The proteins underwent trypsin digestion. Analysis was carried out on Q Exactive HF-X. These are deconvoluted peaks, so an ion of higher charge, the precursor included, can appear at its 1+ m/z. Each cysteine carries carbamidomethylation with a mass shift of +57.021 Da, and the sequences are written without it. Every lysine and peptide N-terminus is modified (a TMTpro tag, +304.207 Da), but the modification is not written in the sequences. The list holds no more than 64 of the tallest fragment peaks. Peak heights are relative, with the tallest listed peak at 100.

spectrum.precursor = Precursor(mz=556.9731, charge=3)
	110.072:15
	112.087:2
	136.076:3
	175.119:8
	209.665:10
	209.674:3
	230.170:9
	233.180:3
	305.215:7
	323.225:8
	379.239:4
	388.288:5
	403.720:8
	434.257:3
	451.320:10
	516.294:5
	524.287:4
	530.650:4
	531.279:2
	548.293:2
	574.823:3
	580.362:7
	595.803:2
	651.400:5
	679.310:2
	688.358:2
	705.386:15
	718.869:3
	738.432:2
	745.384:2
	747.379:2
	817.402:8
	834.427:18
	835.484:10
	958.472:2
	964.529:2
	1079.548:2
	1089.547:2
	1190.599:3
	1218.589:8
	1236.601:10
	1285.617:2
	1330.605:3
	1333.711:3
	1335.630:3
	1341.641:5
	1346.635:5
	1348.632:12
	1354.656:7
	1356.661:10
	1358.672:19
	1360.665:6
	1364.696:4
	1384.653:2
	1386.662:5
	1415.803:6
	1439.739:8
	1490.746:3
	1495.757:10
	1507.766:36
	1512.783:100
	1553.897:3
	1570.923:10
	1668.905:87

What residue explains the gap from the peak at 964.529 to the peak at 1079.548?
The observed gap, 115.019, agrees with the residue mass of aspartate (D), 115.027.

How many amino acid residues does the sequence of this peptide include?
Peptide length = 9 residues.

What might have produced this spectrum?
#1 ERDEPSAEK (confident)

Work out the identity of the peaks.
y1 (451.320) | y2 (580.362) | y3 (651.400) | y4 (738.432) | y5 (835.484) | y6 (964.529) | y7 (1079.548) | b1 (434.257) | b3 (705.386) | b4 (834.427) | b7 (1089.547) | b8 (1218.589) | y7-H2O++ (531.279) | b3-NH3 (688.358) | b4-NH3 (817.402) | a8 (1190.599) | p (1668.905) | immonium R-NH3 (112.087) | cleaved tag (305.215)

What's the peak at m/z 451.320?
m/z 451.320 is identified as y1, representing the last residue (K), charge 1+.

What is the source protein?
Ubiquitin carboxyl-terminal hydrolase 48 (USP48, A0A9F3QU65), residues 694 to 702.